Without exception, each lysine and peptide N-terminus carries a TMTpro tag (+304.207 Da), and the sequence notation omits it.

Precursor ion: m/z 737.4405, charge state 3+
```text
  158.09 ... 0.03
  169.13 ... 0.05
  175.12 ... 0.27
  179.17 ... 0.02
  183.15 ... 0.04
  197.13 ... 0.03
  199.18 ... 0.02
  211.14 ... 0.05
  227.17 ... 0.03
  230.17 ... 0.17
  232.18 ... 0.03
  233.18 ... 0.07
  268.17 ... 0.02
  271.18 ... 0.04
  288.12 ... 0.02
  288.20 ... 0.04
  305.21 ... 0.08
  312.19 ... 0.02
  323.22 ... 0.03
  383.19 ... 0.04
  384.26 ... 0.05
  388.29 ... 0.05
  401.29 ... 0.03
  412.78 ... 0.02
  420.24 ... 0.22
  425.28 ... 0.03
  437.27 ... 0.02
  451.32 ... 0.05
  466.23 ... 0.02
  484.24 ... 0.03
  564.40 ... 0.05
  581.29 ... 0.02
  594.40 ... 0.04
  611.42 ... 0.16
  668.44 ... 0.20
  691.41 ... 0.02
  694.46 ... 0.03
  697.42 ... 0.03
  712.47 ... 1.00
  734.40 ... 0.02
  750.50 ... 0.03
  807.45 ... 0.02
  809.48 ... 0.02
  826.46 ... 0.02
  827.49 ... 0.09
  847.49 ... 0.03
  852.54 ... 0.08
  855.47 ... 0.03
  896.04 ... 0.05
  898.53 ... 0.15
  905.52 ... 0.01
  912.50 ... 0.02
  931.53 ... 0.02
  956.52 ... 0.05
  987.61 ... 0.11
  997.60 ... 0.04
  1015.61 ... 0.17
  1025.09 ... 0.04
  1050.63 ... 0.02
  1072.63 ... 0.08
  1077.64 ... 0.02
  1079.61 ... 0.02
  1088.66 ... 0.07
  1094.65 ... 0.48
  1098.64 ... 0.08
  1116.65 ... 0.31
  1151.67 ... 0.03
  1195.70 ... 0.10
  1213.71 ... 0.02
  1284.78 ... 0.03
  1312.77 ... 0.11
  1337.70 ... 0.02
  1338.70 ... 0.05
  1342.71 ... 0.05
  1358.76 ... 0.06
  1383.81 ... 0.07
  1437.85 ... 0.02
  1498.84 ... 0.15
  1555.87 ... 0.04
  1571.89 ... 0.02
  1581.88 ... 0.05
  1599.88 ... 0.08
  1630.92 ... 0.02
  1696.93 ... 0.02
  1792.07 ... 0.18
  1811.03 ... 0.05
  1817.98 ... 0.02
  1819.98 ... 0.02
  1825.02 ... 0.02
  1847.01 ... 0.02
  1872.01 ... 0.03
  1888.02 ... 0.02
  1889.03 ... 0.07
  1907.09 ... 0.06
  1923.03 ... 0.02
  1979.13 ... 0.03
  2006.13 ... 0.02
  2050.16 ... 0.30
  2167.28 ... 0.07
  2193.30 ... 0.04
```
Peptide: DKYTPVADTPILIR
Match confidence: 0.99
Modifications: only the fixed ones
Calculated monoisotopic mass: 2209.2967 Da
Bonds covered: 13 of 13
Residues the ladder does not order: none
Interpreted peaks: y1-NH3 (158.09) | internal PV-CO (169.13) | y1 (175.12) | internal PI-CO (183.15) | internal PV (197.13) | internal IL-CO (199.18) | internal PI (211.14) | internal IL (227.17) | internal PVA (268.17) | y2-NH3 (271.18) | internal ADT (288.12) | y2 (288.20) | whole tag (305.21) | internal TPI (312.19) | internal PVAD (383.19) | y3-NH3 (384.26) | y3 (401.29) | b1 (420.24) | internal TPIL (425.28) | internal PVADT (484.24) | internal PVADTP (581.29) | y5-NH3 (594.40) | y5 (611.42) | y6-H2O (694.46) | internal KYT (697.42) | y6 (712.47) | y7-H2O (809.48) | y7 (827.49) | b2 (852.54) | y13++ (896.04) | y8 (898.53) | b11++ (905.52) | a3 (987.61) | y9 (997.60) | b3 (1015.61) | y10-NH3 (1077.64) | a4 (1088.66) | y10 (1094.65) | b4-H2O (1098.64) | b4 (1116.65) | y11 (1195.70) | b5 (1213.71) | a6 (1284.78) | b6 (1312.77) | y12 (1358.76) | b7 (1383.81) | b8 (1498.84) | a9 (1571.89) | b9-H2O (1581.88) | b9 (1599.88) | b10 (1696.93)

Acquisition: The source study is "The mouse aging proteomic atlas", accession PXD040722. The sample material stems from Mus musculus. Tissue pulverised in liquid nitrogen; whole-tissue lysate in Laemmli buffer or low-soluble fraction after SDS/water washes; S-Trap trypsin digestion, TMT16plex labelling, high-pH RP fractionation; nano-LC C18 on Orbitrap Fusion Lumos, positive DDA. Experimental condition: strain: C57BL/6J; genotype: wild type; mixed in run: ages 6, 15, 24 and 30 months. The peptides result from digestion with trypsin. Spectra were acquired on Orbitrap Fusion Lumos.